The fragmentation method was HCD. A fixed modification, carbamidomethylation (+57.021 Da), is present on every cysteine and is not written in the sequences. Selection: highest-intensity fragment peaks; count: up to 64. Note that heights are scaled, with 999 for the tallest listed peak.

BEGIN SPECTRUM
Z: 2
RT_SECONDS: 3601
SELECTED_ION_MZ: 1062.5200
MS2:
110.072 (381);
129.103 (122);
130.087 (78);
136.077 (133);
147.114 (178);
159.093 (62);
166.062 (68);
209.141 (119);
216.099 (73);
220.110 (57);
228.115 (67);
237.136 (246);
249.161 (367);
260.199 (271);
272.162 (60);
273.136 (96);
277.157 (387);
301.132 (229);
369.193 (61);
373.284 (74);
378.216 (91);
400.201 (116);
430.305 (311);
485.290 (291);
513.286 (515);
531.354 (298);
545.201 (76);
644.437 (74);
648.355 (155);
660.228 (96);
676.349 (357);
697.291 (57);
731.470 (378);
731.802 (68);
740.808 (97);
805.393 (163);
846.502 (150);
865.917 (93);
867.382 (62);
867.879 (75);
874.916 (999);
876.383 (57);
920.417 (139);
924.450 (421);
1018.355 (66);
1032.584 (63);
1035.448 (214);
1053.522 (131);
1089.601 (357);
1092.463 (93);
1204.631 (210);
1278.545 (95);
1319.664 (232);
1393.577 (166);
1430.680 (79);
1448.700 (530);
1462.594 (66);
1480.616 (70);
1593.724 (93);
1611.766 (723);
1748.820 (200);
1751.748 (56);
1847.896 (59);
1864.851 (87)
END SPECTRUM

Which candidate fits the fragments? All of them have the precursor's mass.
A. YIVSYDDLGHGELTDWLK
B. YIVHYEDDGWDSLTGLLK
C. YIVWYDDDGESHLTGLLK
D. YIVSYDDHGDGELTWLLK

Answer: B, YIVHYEDDGWDSLTGLLK. Count the b and y ions that match: 8 for A, 32 for B, 16 for C and 11 for D.

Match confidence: strong
Explained peaks: 110.072 = imm(H), 129.103 = y1-H2O+, 130.087 = y1-NH3+, 136.077 = imm(Y), 147.114 = y1+, 159.093 = imm(W), 209.141 = internal VH-CO, 237.136 = internal VH, 249.161 = a2+, 260.199 = y2+, 272.162 = internal LTG, 273.136 = internal HY-CO, 277.157 = b2+, 301.132 = internal HY, 373.284 = y3+, 400.201 = internal VHY, 430.305 = y4+, 485.290 = a4+, 513.286 = b4+, 531.354 = y5+, 545.201 = internal HYED, 644.437 = y6+, 648.355 = a5+, 676.349 = b5+, 697.291 = b11++, 731.470 = y7+, 731.802 = b12-H2O++, 740.808 = b12++, 805.393 = b6+, 846.502 = y8+, 865.917 = y15-H2O++, 867.382 = b15-H2O++, 867.879 = b15-H2O++ 13C, 874.916 = y15++, 876.383 = b15++, 920.417 = b7+, 924.450 = y16++, 1032.584 = y9+, 1035.448 = b8+, 1053.522 = precursor-H2O++, 1089.601 = y10+, 1092.463 = b9+, 1204.631 = y11+, 1278.545 = b10+, 1319.664 = y12+, 1393.577 = b11+, 1430.680 = y13-H2O+, 1448.700 = y13+, 1462.594 = b12-H2O+, 1480.616 = b12+, 1611.766 = y14+, 1748.820 = y15+, 1847.896 = y16+, 1864.851 = b16+